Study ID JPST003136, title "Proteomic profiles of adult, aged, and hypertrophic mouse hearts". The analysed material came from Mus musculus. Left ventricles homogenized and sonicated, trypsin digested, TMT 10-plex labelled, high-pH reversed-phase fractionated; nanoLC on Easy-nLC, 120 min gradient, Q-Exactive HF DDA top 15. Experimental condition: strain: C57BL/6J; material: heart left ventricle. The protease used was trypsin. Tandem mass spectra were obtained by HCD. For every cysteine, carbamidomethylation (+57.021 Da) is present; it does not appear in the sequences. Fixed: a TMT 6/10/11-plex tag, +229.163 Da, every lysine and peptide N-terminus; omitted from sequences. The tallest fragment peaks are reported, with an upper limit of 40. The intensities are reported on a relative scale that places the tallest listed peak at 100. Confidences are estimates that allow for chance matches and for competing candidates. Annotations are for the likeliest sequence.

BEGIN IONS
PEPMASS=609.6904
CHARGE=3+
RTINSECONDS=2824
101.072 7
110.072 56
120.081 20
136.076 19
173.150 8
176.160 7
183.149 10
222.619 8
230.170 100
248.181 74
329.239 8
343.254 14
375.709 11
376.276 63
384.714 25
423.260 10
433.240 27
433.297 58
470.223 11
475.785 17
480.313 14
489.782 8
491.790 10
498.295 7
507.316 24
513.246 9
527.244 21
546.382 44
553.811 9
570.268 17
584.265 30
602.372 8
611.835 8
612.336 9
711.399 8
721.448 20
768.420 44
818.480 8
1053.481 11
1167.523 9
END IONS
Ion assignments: y1 +K = 376.276; y2 +M = 507.316; y4 +IT = 721.448; b1 +I = 343.254; b2 +H = 480.313; b5 +SSG = 711.399; b6 +G = 768.420; b6++ = 384.714; b7++ +P = 433.240; b8++ +L = 489.782; b9++ +Q = 553.811; b6-H2O++ = 375.709; Q immonium = 101.072; H immonium = 110.072; intact tag = 230.170
Candidate: IHSSGGPLQITMK
Match confidence: confident
Mods: only the fixed ones; Mass error: +0.2 ppm; Matched intensity: 50%; Cleavages seen: 9 of 12; Protein match: Phosphopantothenate--cysteine ligase (Ppcs, Q8VDG5); Location: 196-208; Protein's organism: Mus musculus; Residues whose order the peaks leave open: S3-G5, I10-T11